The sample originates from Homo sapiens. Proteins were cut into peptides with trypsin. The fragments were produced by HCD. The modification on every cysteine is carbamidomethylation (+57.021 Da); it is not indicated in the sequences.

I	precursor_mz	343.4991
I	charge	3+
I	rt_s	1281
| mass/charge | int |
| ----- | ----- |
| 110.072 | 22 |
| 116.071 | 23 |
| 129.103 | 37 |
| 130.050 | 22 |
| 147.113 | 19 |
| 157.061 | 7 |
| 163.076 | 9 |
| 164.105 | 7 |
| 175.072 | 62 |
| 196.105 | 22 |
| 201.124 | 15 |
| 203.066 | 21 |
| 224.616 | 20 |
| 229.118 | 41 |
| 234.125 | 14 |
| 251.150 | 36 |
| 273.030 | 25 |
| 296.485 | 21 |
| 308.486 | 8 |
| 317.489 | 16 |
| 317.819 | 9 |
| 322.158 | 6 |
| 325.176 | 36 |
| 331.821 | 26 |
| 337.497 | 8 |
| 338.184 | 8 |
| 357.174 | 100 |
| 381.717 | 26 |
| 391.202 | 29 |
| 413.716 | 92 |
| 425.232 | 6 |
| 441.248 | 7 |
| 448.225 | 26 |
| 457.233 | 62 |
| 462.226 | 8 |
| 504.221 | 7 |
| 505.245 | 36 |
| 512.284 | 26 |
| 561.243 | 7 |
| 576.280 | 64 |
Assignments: 147.11 (y1 +K), 391.20 (y3 +PM[+15.9949]), 196.11 (y3^2+), 448.23 (y4 +G), 224.62 (y4^2+), 505.25 (y5 +G), 576.28 (y6 +A), 357.17 (y7^2+ +H), 413.72 (y8^2+ +I), 457.23 (y9^2+ +S), 203.07 (b2 +DS), 129.10 (y1-H2O), 164.11 (y3-CH4SO^2+), 441.25 (y5-CH4SO), 512.28 (y6-CH4SO), 325.18 (y7-CH4SO^2+), 381.72 (y8-CH4SO^2+), 425.23 (y9-CH4SO^2+), 175.07 (a2), 337.50 (parent-H2O^3+), 201.12 (SI internal), 251.15 (IH internal), 338.18 (SIH internal), 110.07 (H immonium)
Proposed peptide: DSIHAGGPM[+15.9949]K
ID confidence: very high, 99%
Other candidates: none
Mods: oxidation on M9
Molecular formula: C42H69N13O15S
Monoisotopic mass: 1027.4757 Da
Explained intensity: 76%
Protein's organism: Homo sapiens
Residues whose order the peaks leave open: P8-M9